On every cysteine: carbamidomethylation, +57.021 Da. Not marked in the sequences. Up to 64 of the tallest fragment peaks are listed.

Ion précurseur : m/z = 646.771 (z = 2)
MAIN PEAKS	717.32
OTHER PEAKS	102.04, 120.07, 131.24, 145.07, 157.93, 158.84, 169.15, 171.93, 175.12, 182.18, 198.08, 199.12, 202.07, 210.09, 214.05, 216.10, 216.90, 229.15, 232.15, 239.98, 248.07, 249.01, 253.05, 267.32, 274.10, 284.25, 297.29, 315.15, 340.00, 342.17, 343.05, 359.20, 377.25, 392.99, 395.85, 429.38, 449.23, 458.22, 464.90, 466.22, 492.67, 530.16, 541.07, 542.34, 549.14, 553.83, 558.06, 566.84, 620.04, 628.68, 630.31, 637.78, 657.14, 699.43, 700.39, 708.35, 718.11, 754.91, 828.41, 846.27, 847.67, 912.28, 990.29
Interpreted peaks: 145.07 [b2]; 175.12 [y1]; 198.08 [b3-18]; 216.10 [b3]; 342.17 [b5-18]; 343.05 [b5-17]; 359.20 [y3-18 or y7(2+)]; 377.25 [y3]; 549.14 [y5]; 620.04 [y6]; 699.43 [y7-18]; 717.32 [y7]; 828.41 [y8-18]; 846.27 [y8]; 990.29 [y10]
Match: GSASGSEPAGDSDR, secure
Modified residues: none
Molecular formula: C48H77N17O25
Calculated monoisotopic mass: 1291.5277 Da
Backbone bonds with an ion: 9 of 13
Order not fixed by the main ion series: G1-S2, G5-S6, G10-D11, S12-D13

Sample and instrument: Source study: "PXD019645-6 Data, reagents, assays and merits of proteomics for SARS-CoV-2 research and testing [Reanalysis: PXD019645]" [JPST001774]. Digestion protease: trypsin. Acquisition instrument: Orbitrap Fusion Lumos. The fragment scans are low resolution (about ±0.5 m/z).